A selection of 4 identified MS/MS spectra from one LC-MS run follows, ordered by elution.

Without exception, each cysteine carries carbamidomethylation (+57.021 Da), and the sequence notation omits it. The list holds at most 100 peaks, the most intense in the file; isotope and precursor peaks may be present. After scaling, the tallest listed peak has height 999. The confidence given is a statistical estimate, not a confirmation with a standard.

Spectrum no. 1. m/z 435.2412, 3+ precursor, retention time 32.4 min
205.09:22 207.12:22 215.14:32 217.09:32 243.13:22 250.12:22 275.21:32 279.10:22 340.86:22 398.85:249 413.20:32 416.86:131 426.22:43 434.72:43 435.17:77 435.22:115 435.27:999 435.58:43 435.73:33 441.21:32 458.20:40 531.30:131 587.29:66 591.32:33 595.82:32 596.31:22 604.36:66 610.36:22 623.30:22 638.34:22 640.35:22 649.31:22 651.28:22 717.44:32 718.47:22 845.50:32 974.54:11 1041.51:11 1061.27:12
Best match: LESEQIESLKK
Confidence: 99%
Lower-ranked matches: none in contention
Peaks accounted for:
ion	m/z
y2	275.21
y5	604.36
y6	717.44
y7	845.50
y8	974.54
y9(2+)	531.30
y10(2+)	595.82
b2	243.13
a2	215.14

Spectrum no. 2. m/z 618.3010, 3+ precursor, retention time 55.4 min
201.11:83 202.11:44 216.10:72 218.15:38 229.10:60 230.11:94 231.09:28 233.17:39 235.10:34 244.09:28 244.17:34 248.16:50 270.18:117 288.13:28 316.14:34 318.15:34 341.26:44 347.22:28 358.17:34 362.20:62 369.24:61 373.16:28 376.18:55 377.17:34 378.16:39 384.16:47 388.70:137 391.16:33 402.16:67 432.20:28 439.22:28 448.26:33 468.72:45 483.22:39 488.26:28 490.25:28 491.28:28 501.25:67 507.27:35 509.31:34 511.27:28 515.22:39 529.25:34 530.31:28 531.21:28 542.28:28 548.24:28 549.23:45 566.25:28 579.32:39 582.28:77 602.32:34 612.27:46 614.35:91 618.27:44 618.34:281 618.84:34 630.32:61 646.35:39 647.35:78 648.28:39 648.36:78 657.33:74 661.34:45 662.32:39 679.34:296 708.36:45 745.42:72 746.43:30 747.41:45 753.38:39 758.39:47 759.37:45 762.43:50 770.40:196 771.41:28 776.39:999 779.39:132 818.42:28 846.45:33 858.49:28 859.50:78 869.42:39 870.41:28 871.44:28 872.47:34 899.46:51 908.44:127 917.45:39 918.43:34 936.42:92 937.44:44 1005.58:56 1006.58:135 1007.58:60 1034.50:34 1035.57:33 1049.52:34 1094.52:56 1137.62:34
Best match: IGVVGTQDFCPPGYNTK
Confidence: 99%
Lower-ranked matches: none in contention
Peaks accounted for:
ion	m/z
y2	248.16
y3	362.20
y5	582.28
y6	679.34
y7	776.39
y7(2+)	388.70
y8	936.42
y8(2+)	468.72
y16(2+)	870.41
b3	270.18
b4	369.24
b8	770.40
b9	917.45
y6-H2O	661.34
y6-NH3	662.32
y7-H2O	758.39
y7-NH3	759.37
y8-H2O	918.43
b6-H2O	509.31
b8-NH3	753.38
b9-H2O	899.46
a4	341.26
internal-QD	244.09
internal-PGY	318.15
internal-QDF	391.16
internal-GTQD	402.16
b8 13C	771.41

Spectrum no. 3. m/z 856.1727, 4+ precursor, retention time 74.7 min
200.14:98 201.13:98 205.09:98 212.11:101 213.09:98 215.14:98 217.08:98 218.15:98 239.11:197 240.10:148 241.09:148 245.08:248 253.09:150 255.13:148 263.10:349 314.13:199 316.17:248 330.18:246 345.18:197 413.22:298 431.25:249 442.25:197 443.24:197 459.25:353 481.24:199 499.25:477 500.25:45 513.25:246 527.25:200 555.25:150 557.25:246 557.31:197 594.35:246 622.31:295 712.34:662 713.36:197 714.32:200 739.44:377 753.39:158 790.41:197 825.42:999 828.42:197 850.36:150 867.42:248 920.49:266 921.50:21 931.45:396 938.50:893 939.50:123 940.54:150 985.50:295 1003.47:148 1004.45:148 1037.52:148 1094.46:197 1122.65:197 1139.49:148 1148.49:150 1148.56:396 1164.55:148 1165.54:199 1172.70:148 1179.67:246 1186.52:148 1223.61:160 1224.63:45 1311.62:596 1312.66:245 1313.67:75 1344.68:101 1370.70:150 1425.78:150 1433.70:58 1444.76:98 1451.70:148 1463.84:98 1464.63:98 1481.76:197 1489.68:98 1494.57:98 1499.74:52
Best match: TPYHVNLLLAGFDETDGPGLYYMDHLSALAK
Confidence: 90%
Lower-ranked matches: none in contention
Peaks accounted for:
ion	m/z
y2	218.15
y7	739.44
y9	985.50
y10	1148.56
y11	1311.62
y13	1481.76
b6	712.34
b7	825.42
b7(2+)	413.22
b8	938.50
b11	1179.67
y2-H2O	200.14
y16-NH3(2+)	867.42
b8-H2O	920.49
b8-H2O 13C	921.50
b8 13C	939.50

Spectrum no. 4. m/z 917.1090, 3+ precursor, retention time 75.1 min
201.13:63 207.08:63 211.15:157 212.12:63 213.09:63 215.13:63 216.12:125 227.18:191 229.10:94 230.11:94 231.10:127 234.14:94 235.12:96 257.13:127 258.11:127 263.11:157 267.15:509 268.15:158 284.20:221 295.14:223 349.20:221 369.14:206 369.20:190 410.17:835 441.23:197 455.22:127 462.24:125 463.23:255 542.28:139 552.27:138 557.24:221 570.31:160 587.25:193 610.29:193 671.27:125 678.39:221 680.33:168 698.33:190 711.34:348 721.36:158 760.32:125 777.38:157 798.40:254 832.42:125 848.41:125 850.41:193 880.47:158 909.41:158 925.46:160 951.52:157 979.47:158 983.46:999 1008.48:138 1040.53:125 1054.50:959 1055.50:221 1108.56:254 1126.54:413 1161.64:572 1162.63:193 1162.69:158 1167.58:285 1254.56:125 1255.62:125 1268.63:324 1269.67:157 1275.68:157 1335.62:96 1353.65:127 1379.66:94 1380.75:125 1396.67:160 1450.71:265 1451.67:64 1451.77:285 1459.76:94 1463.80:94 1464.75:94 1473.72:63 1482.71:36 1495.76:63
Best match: FFDFPLTEEQVQTIAGQSTFNAMK
Confidence: 90%
Lower-ranked matches: none in contention
Peaks accounted for:
ion	m/z
y4	463.23
y5	610.29
y6	711.34
y9	983.46
y10	1054.50
y11	1167.58
y12	1268.63
y13	1396.67
y14	1495.76
b2	295.14
b3	410.17
b4	557.24
b10	1254.56
b11	1353.65
y8-NH3	909.41
y13-NH3	1379.66
b7-H2O	850.41
b8-H2O	979.47
b11-H2O	1335.62
a2	267.15
internal-PLTE	441.23
internal-PLTEEQ	698.33
y10 13C	1055.50

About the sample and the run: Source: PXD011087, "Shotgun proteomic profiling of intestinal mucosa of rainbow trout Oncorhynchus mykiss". The origin of the sample is Oncorhynchus mykiss. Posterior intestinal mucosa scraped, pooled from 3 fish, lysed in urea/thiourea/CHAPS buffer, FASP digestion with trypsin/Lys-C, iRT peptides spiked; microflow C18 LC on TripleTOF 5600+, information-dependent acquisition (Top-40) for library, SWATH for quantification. The sample: material: posterior intestinal mucosa; treatment: mock exposure (sterile tryptic soya broth); time: 3 days post exposure; extract: FASP tryptic digest. Digest: trypsin. Data acquired on TripleTOF 5600.